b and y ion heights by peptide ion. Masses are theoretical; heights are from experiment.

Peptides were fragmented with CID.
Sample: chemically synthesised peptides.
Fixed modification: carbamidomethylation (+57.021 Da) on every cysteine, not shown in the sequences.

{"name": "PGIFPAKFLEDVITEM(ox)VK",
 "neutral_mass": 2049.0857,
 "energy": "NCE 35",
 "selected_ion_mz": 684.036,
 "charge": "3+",
 "peakList": [[197.112, 0.01, "y3++"], [246.181, 0.03, "y2"], [268.166, 0.24, "b3"], [312.157, 0.05, "y5++"], [356.213, 0.02, "b7++"], [393.217, 0.07, "y3"], [415.234, 0.40, "b4"], [418.233, 0.01, "y7++"], [475.747, 0.04, "y8++"], [486.289, 0.09, "b9++"], [512.287, 0.08, "b5"], [522.259, 0.26, "y4"], [540.268, 0.04, "y9++"], [550.811, 0.15, "b10++"], [583.324, 0.23, "b6"], [608.324, 0.53, "b11++"], [623.307, 0.77, "y5"], [657.858, 0.97, "b12++"], [670.344, 0.20, "y11++"], [711.419, 0.14, "b7"], [714.400, 0.20, "b13++"], [734.392, 0.09, "y12++"], [736.391, 1.00, "y6"], [764.924, 0.16, "b14++"], [769.910, 0.05, "y13++"], [818.437, 0.95, "y14++"], [829.445, 0.19, "b15++"], [835.459, 0.17, "y7"], [858.487, 0.08, "b8"], [891.971, 0.94, "y15++"], [902.963, 0.16, "b16++"], [948.513, 0.26, "y16++"], [950.486, 0.22, "y8"], [952.497, 0.20, "b17++"], [971.571, 0.06, "b9"], [1079.529, 0.12, "y9"], [1100.614, 0.06, "b10"], [1192.613, 0.06, "y10"], [1215.641, 0.03, "b11"], [1314.709, 0.04, "b12"], [1339.681, 0.02, "y11"], [1427.793, 0.01, "b13"], [1467.776, 0.01, "y12"]]}

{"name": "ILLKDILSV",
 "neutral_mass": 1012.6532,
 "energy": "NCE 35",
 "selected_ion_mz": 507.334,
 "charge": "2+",
 "peakList": [[205.118, 0.39, "y2"], [227.175, 0.36, "b2"], [318.202, 0.06, "y3"], [340.259, 0.05, "b3"], [394.250, 0.01, "y7++"], [405.278, 0.02, "b7++"], [431.286, 0.01, "y4"], [448.794, 0.27, "b8++"], [450.792, 0.05, "y8++"], [468.354, 0.02, "b4"], [546.313, 0.02, "y5"], [583.381, 0.03, "b5"], [674.408, 0.13, "y6"], [696.465, 0.10, "b6"], [787.492, 1.00, "y7"], [809.549, 0.79, "b7"], [896.582, 0.18, "b8"], [900.576, 0.05, "y8"]]}

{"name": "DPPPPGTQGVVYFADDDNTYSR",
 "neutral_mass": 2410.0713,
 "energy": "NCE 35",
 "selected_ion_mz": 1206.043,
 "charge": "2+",
 "peakList": [[425.214, 0.01, "y3"], [526.262, 0.01, "y4"], [561.267, 0.01, "b6"], [640.305, 0.02, "y5"], [662.314, 0.01, "b7"], [683.781, 0.01, "y11++"], [733.315, 0.01, "y12++"], [755.332, 0.02, "y6"], [790.373, 0.01, "b8"], [811.360, 0.01, "y14++"], [847.394, 0.01, "b9"], [870.359, 0.03, "y7"], [875.389, 0.01, "y15++"], [925.913, 0.01, "y16++"], [946.463, 0.02, "b10"], [954.424, 0.01, "y17++"], [985.386, 0.02, "y8"], [1002.950, 0.03, "y18++"], [1045.531, 0.02, "b11"], [1051.477, 0.05, "y19++"], [1056.423, 0.03, "y9"], [1100.003, 1.00, "y20++"], [1148.529, 0.11, "y21++"], [1208.595, 0.01, "b12"], [1355.663, 0.01, "b13"], [1366.555, 0.04, "y11"], [1426.700, 0.01, "b14"], [1465.623, 0.04, "y12"], [1541.727, 0.01, "b15"], [1564.691, 0.01, "y13"], [1621.713, 0.02, "y14"], [1656.754, 0.01, "b16"], [1749.771, 0.01, "y15"], [1771.781, 0.01, "b17"], [1850.819, 0.01, "y16"], [1885.824, 0.01, "b18"], [1986.872, 0.01, "b19"]]}

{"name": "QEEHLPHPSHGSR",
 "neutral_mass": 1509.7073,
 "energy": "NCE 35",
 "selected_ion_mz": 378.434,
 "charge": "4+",
 "peakList": [[160.090, 0.01, "y3++"], [175.119, 0.02, "y1"], [181.759, 0.01, "y5+++"], [214.110, 0.01, "y6+++"], [228.619, 0.15, "y4++"], [258.108, 0.01, "b2"], [259.797, 0.11, "y7+++"], [262.151, 0.07, "y2"], [262.609, 0.07, "b4++"], [272.135, 0.04, "y5++"], [291.140, 0.01, "b7+++"], [292.147, 0.42, "y8+++"], [319.151, 0.36, "b5++"], [319.172, 0.36, "y3"], [320.662, 0.62, "y6++"], [323.491, 0.01, "b8+++"], [329.842, 0.28, "y9+++"], [367.677, 0.03, "b6++"], [387.151, 0.01, "b3"], [389.191, 0.11, "y7++"], [398.188, 0.03, "b10+++"], [418.543, 0.12, "y11+++"], [436.206, 0.04, "b7++"], [437.718, 1.00, "y8++"], [456.231, 0.09, "y4"], [461.557, 0.07, "y12+++"], [484.733, 0.02, "b8++"], [494.260, 0.03, "y9++"], [524.210, 0.05, "b4"], [528.249, 0.02, "b9++"], [543.263, 0.03, "y5"], [562.789, 0.01, "y10++"], [596.778, 0.01, "b10++"], [625.289, 0.01, "b11++"], [637.294, 0.01, "b5"], [640.316, 0.23, "y6"], [691.832, 0.01, "y12++"], [777.375, 0.01, "y7"], [871.406, 0.01, "b7"]]}